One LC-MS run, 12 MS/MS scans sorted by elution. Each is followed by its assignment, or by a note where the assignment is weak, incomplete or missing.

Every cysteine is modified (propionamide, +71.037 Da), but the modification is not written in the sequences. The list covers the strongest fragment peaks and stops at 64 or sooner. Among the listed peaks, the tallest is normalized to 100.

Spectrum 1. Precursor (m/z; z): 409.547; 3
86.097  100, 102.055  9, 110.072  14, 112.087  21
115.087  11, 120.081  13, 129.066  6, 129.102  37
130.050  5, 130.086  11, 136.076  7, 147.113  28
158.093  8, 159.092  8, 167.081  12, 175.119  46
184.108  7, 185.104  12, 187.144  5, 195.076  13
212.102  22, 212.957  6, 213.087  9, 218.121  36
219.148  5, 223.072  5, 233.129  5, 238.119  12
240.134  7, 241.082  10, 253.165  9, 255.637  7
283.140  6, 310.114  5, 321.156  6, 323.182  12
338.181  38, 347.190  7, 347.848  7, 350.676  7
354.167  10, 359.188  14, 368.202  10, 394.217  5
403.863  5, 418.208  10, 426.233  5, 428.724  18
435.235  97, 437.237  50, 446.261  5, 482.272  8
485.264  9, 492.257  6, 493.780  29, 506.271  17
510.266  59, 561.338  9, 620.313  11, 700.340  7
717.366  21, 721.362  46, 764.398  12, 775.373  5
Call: EE(-18.01)LRPNAPYR
Probability correct: 0.50
Other candidates: E(-18.01)ELRPNAPYR 0.40
From protein: 4-aminobutyrate aminotransferase, mitochondrial (ABAT, F1MFB7) | Protein positions: 379-388 | Neutral mass: 1225.619 Da
Annotation for the first candidate:
| m/z | ion |
|---|---|
| 175.12 | y1 |
| 338.18 | y2 |
| 435.24 | y3 |
| 218.12 | y3^2+ |
| 506.27 | y4 |
| 620.31 | y5 |
| 717.37 | y6 |
| 359.19 | y6^2+ |
| 437.24 | y7^2+ |
| 493.78 | y8^2+ |
| 241.08 | b2 |
| 354.17 | b3 |
| 510.27 | b4 |
| 255.64 | b4^2+ |
| 721.36 | b6 |
| 158.09 | y1-NH3 |
| 321.16 | y2-NH3 |
| 418.21 | y3-NH3 |
| 700.34 | y6-NH3 |
| 350.68 | y6-NH3^2+ |
| 428.72 | y7-NH3^2+ |
| 485.26 | y8-NH3^2+ |
| 223.07 | b2-H2O |
| 492.26 | b4-H2O |
| 775.37 | b7-NH3 |
| 102.06 | a1 |
| 213.09 | a2 |
| 482.27 | a4 |
| 184.11 | int PN-CO |
| 212.10 | int PN |
| 283.14 | int PNA |
| 368.20 | int RPN |
| 86.10 | imm. L/I |
| 112.09 | imm. R-NH3 |
| 136.08 | imm. Y |

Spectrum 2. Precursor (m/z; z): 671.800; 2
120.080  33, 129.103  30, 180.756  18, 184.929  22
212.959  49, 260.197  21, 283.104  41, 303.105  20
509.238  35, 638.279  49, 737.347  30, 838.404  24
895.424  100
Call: EGNFGTVEGAM(+31.99)AK
Probability correct: 0.35
Neutral mass: 1341.585 Da
Annotation:
| m/z | ion |
|---|---|
| 509.24 | y5 |
| 638.28 | y6 |
| 737.35 | y7 |
| 838.40 | y8 |
| 895.42 | y9 |
| 129.10 | y1-H2O |
| 283.10 | b3-H2O |
| 120.08 | imm. F |

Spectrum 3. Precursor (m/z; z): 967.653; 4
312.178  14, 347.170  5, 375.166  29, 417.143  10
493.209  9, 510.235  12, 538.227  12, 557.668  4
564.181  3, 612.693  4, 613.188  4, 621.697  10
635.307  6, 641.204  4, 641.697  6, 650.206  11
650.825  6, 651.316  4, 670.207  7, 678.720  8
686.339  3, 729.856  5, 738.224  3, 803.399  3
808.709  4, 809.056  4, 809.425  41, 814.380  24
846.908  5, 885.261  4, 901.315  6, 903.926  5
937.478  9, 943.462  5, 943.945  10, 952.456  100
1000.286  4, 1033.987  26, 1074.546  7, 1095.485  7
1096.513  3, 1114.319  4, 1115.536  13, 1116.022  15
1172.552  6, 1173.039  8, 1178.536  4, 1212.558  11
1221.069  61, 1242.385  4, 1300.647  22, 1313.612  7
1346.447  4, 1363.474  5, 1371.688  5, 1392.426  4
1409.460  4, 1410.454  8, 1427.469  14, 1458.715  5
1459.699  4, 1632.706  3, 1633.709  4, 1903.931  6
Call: DGPM(+15.99)CMM(+31.99)DNQGGAPNYYPNSFSAPEHQPSALEHR
Probability correct: 0.30
Other candidates: DGPMCM(+31.99)M(+15.99)DNQGGAPNYYPNSFSAPEHQPSALEHR 0.30; DGPM(+15.99)CM(+31.99)MDNQGGAPNYYPNSFSAPEHQPSALEHR 0.30
From protein: Catalase (CAT, P00432) | Protein positions: 389-422 | Neutral mass: 3866.583 Da
Annotation for the first candidate:
| m/z | ion |
|---|---|
| 312.18 | y2 |
| 809.43 | y7 |
| 937.48 | y8 |
| 1074.55 | y9 |
| 1300.65 | y11 |
| 650.83 | y11^2+ |
| 1371.69 | y12 |
| 686.34 | y12^2+ |
| 1458.72 | y13 |
| 729.86 | y13^2+ |
| 803.40 | y14^2+ |
| 846.91 | y15^2+ |
| 903.93 | y16^2+ |
| 1903.93 | y17 |
| 952.46 | y17^2+ |
| 635.31 | y17^3+ |
| 1033.99 | y18^2+ |
| 1172.55 | y20^2+ |
| 1221.07 | y21^2+ |
| 814.38 | y21^3+ |
| 1313.61 | y24^2+ |
| 417.14 | b4 |
| 885.26 | b7 |
| 1000.29 | b8 |
| 1114.32 | b9 |
| 1242.39 | b10 |
| 1427.47 | b13 |
| 943.46 | y17-H2O^2+ |
| 943.95 | y17-NH3^2+ |
| 1212.56 | y21-NH3^2+ |
| 1363.47 | b13-CH4SO |
| 1409.46 | b13-H2O |
| 1410.45 | b13-NH3 |
| 375.17 | int PNY |
| 538.23 | int PNYY |

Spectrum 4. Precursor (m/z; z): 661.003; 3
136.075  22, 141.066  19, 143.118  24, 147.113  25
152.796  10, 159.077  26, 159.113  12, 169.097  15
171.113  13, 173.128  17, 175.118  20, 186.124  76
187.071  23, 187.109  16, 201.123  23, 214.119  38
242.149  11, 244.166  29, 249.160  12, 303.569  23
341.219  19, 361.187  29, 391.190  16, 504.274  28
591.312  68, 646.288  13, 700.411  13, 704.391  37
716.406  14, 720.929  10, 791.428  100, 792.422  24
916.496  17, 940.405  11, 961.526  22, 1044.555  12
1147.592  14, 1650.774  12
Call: NVFVN(+0.98)GTTGEGLSLSISER
Probability correct: 0.75
Other candidates: NVFVNGTTGEGLSLSISER via the M+1 peak 0.15
From protein: N-acetylneuraminate lyase (NPL, Q29RY9) | Protein positions: 45-63 | Neutral mass: 1979.987 Da
Annotation for the first candidate:
| m/z | ion |
|---|---|
| 175.12 | y1 |
| 391.19 | y3 |
| 504.27 | y4 |
| 591.31 | y5 |
| 704.39 | y6 |
| 791.43 | y7 |
| 961.53 | y9 |
| 1147.59 | y11 |
| 214.12 | b2 |
| 361.19 | b3 |
| 186.12 | a2 |
| 141.07 | int GT-H2O |
| 143.12 | int GL-CO |
| 159.08 | int GT |
| 171.11 | int GL |
| 173.13 | int LS-CO |
| 187.07 | int GE |
| 201.12 | int LS |

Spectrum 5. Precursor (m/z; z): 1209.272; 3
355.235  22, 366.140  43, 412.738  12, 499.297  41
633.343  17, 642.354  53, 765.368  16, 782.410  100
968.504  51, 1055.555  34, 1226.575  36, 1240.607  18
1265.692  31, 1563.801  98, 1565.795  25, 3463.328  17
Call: QLLLPSEEDSGAGPPLEGDGVPGGSPLSPTQPQEIR via the M+1 peak
Probability correct: 0.60
Neutral mass: 3624.794 Da (M+1 peak)
Annotation:
| m/z | ion |
|---|---|
| 642.35 | y5 |
| 968.50 | y8 |
| 1055.56 | y9 |
| 1265.69 | y11 |
| 633.34 | y11^2+ |
| 1563.80 | y15 |
| 782.41 | y15^2+ |
| 355.24 | b3 |
| 1240.61 | b12 |

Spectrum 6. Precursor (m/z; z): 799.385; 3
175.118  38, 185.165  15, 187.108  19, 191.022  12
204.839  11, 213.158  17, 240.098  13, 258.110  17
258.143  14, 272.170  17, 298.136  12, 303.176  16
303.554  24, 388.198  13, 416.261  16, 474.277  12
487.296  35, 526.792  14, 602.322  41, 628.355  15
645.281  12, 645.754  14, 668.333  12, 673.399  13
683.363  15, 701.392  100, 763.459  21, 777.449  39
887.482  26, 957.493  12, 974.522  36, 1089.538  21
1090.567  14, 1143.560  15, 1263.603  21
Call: SSEQPTFLLECDSSVVDALQR via the M+1 peak
Probability correct: 0.98
Calculated monoisotopic mass: 2394.1373 Da | From protein: Iron-sulfur cluster assembly factor IBA57, mitochondrial (IBA57, E1BC94) | Protein positions: 119-139 | Neutral mass: 2395.133 Da (M+1 peak)
Annotation:
| m/z | ion |
|---|---|
| 175.12 | y1 |
| 303.18 | y2 |
| 416.26 | y3 |
| 487.30 | y4 |
| 602.32 | y5 |
| 701.39 | y6 |
| 887.48 | y8 |
| 974.52 | y9 |
| 1089.54 | y10 |
| 1263.60 | y11 |
| 957.49 | y9-NH3 |
| 187.11 | int SV |

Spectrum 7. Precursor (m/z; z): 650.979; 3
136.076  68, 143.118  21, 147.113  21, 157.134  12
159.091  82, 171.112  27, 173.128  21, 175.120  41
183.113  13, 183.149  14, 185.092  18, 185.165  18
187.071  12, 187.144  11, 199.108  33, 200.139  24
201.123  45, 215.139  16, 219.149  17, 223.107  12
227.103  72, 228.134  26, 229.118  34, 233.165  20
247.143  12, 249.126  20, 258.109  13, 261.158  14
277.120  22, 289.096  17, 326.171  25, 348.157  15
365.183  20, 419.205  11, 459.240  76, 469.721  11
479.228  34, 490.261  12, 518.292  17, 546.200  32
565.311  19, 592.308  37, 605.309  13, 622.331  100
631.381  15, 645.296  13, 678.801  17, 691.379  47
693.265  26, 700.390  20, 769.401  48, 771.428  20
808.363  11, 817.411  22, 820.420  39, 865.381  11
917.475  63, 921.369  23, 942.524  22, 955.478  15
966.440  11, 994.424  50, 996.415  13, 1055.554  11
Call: NCQEFLDLPEVINW(+31.99)K
Probability correct: 0.90
Calculated monoisotopic mass: 1949.9193 Da | Neutral mass: 1949.915 Da
Annotation:
| m/z | ion |
|---|---|
| 147.11 | y1 |
| 365.18 | y2 |
| 479.23 | y3 |
| 592.31 | y4 |
| 691.38 | y5 |
| 820.42 | y6 |
| 917.48 | y7 |
| 459.24 | y7^2+ |
| 289.10 | b2 |
| 546.20 | b4 |
| 693.27 | b5 |
| 921.37 | b7 |
| 348.16 | y2-NH3 |
| 326.17 | int DLP |
| 159.09 | imm. W |

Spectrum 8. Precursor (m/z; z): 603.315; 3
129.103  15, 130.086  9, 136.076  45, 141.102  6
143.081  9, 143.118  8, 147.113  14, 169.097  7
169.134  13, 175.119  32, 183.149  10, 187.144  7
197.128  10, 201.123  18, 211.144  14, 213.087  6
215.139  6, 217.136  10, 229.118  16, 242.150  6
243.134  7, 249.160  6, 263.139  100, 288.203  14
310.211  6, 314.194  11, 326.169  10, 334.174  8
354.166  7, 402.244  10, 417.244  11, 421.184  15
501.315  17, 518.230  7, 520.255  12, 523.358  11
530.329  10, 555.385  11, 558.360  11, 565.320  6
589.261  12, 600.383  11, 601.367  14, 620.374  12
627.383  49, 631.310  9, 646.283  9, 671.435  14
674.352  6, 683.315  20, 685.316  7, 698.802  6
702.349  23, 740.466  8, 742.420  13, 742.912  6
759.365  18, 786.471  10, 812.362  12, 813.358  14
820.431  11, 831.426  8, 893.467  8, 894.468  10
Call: LDLETMSTEDLLNALK via the M+2 peak
Probability correct: 0.90
Calculated monoisotopic mass: 1804.9128 Da | Neutral mass: 1806.923 Da (M+2 peak)
Annotation:
| m/z | ion |
|---|---|
| 147.11 | y1 |
| 558.36 | y5 |
| 786.47 | y7 |
| 229.12 | b2 |
| 129.10 | y1-H2O |
| 130.09 | y1-NH3 |
| 685.32 | b6-H2O |
| 201.12 | a2 |

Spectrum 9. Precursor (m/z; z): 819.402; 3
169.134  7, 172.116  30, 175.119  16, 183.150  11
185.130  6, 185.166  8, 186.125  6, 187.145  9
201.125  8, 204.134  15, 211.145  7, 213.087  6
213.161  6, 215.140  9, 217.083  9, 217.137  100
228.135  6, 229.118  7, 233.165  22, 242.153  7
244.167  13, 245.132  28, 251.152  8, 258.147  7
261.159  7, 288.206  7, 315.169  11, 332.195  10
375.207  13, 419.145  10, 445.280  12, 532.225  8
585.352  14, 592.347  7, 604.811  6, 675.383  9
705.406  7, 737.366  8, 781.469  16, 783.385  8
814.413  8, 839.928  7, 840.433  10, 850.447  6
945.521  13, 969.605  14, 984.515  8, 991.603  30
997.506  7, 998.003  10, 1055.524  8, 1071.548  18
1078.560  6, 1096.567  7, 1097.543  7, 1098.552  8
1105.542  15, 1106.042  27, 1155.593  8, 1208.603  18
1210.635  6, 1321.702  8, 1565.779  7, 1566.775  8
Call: MLTDSDLIDEIHSTYQFLQGK via the M+2 peak
Probability correct: 0.99
Calculated monoisotopic mass: 2453.1784 Da | From protein: 25/26-hydroxycholesterol 7alpha-hydroxylase (CYP7B1, E1BAX6) | Protein positions: 132-152 | Neutral mass: 2455.184 Da (M+2 peak)
Annotation:
| m/z | ion |
|---|---|
| 204.13 | y2 |
| 332.20 | y3 |
| 445.28 | y4 |
| 592.35 | y5 |
| 984.52 | y8 |
| 1071.55 | y9 |
| 1208.60 | y10 |
| 604.81 | y10^2+ |
| 1321.70 | y11 |
| 1565.78 | y13 |
| 783.39 | y13^2+ |
| 839.93 | y14^2+ |
| 997.51 | y17^2+ |
| 1105.54 | y19^2+ |
| 737.37 | y19^3+ |
| 245.13 | b2 |
| 186.13 | y2-H2O |
| 315.17 | y3-NH3 |
| 217.14 | a2 |
| 419.15 | int TDSD |
| 840.43 | y14^2+ isotope |
| 998.00 | y17^2+ isotope |
| 1106.04 | y19^2+ isotope |
| 1566.78 | y13 isotope |

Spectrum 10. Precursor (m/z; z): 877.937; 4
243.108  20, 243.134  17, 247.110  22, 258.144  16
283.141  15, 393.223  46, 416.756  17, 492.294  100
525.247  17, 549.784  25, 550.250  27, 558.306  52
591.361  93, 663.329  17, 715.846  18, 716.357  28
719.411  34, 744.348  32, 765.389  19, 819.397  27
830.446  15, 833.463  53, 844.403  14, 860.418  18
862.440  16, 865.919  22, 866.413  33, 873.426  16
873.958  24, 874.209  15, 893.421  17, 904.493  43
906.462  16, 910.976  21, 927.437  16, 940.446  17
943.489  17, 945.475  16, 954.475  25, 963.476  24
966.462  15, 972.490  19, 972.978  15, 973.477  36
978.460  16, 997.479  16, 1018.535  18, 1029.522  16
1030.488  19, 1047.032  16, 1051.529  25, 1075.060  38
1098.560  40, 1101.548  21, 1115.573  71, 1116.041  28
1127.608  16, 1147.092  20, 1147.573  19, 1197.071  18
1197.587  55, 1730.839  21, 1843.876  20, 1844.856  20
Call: FSQMLHPIFEEASNVIKEEYPNANQVVFAR via the M+1 peak
Probability correct: 0.60
Other candidates: FSQMLHPIFEEASN(+0.98)VIKEEYPNANQVVFAR 0.20
Neutral mass: 3507.719 Da (M+1 peak)
Annotation for the first candidate:
| m/z | ion |
|---|---|
| 393.22 | y3 |
| 492.29 | y4 |
| 591.36 | y5 |
| 719.41 | y6 |
| 833.46 | y7 |
| 904.49 | y8 |
| 1018.54 | y9 |
| 558.31 | y10^2+ |
| 1075.06 | y19^2+ |
| 744.35 | b6 |
| 954.48 | b8 |
| 1101.55 | b9 |
| 715.85 | b12^2+ |
| 1730.84 | b15 |
| 865.92 | b15^2+ |
| 1843.88 | b16 |
| 1197.07 | b20^2+ |
| 1098.56 | y10-NH3 |
| 549.78 | y10-NH3^2+ |
| 716.36 | a6 |
| 873.43 | precursor-NH3^4+ |
| 243.11 | int NQ |
| 258.14 | int KE |
| 283.14 | int PNA |
| 550.25 | int KEEY |
| 866.41 | b15^2+ isotope |

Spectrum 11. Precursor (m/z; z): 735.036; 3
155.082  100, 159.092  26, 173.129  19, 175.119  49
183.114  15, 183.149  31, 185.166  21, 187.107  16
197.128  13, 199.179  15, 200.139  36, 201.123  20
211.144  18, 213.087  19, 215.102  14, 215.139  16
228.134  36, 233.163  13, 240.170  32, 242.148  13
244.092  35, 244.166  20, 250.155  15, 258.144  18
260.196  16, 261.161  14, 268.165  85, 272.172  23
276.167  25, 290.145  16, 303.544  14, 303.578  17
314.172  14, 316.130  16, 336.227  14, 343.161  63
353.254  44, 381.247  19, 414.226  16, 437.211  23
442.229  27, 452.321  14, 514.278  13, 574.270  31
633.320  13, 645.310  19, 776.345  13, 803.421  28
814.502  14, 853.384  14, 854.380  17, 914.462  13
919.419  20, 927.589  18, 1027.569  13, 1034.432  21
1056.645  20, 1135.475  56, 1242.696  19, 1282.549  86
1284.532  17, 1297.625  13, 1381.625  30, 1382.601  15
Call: GPLLVQDVVFTDE(+14.02)MAHFDR
Probability correct: 0.90
Calculated monoisotopic mass: 2202.0779 Da | From protein: Catalase (CAT, P00432) | Protein positions: 48-66 | Neutral mass: 2202.086 Da
Annotation:
| m/z | ion |
|---|---|
| 175.12 | y1 |
| 290.15 | y2 |
| 437.21 | y3 |
| 574.27 | y4 |
| 645.31 | y5 |
| 776.35 | y6 |
| 919.42 | y7 |
| 1034.43 | y8 |
| 1135.48 | y9 |
| 1282.55 | y10 |
| 1381.63 | y11 |
| 155.08 | b2 |
| 268.17 | b3 |
| 381.25 | b4 |
| 853.38 | y14-H2O^2+ |
| 250.16 | b3-H2O |
| 240.17 | a3 |
| 353.25 | a4 |
| 183.15 | int PL-CO |
| 187.11 | int DV-CO |
| 200.14 | int VQ-CO |
| 211.14 | int PL |
| 215.10 | int DV |
| 228.13 | int VQ |
| 244.09 | int QD |
| 314.17 | int DVV |
| 343.16 | int VQD |
| 442.23 | int VQDV |

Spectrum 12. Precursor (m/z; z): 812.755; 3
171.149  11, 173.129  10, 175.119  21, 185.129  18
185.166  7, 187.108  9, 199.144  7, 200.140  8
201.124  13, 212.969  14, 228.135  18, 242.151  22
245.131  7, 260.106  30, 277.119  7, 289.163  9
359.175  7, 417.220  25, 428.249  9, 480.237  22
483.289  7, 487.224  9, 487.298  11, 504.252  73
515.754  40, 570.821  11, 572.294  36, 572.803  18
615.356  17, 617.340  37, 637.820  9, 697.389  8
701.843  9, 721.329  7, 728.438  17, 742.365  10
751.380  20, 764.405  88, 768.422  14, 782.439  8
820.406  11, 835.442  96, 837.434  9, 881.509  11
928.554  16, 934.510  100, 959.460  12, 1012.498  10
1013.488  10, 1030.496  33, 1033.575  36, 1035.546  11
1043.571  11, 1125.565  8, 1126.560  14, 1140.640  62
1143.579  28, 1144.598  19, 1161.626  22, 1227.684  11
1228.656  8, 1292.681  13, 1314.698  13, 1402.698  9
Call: LSLNCTQQALMQVVAFLSQNR via the M+1 peak
Probability correct: 0.99
Calculated monoisotopic mass: 2434.2461 Da | From protein: NIF3-like protein 1 (NIF3L1, Q05B89) | Protein positions: 209-229 | Neutral mass: 2435.243 Da (M+1 peak)
Annotation:
| m/z | ion |
|---|---|
| 175.12 | y1 |
| 289.16 | y2 |
| 417.22 | y3 |
| 504.25 | y4 |
| 617.34 | y5 |
| 764.41 | y6 |
| 835.44 | y7 |
| 934.51 | y8 |
| 1033.58 | y9 |
| 1161.63 | y10 |
| 1292.68 | y11 |
| 201.12 | b2 |
| 428.25 | b4 |
| 959.46 | b8 |
| 1030.50 | b9 |
| 1143.58 | b10 |
| 1402.70 | b12 |
| 487.22 | y4-NH3 |
| 1144.60 | y10-NH3 |
| 572.80 | y10-NH3^2+ |
| 1012.50 | b9-H2O |
| 1125.57 | b10-H2O |
| 1126.56 | b10-NH3 |
| 173.13 | a2 |
| 171.15 | int VV-CO |
| 185.13 | int AL |
| 199.14 | int VV |
| 200.14 | int LN-CO |
| 228.14 | int LN |
| 245.13 | int LM |
| 260.11 | int MQ |
| 359.18 | int MQV |

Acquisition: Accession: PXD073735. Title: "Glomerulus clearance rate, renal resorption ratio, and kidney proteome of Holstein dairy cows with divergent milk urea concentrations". The sample comes from Bos taurus. Recorded for this sample: strain: German Holstein; material: kidney cortex and medulla; medium: total mixed ration, 15% crude protein. The digest was prepared with trypsin. Data acquired on Q Exactive HF.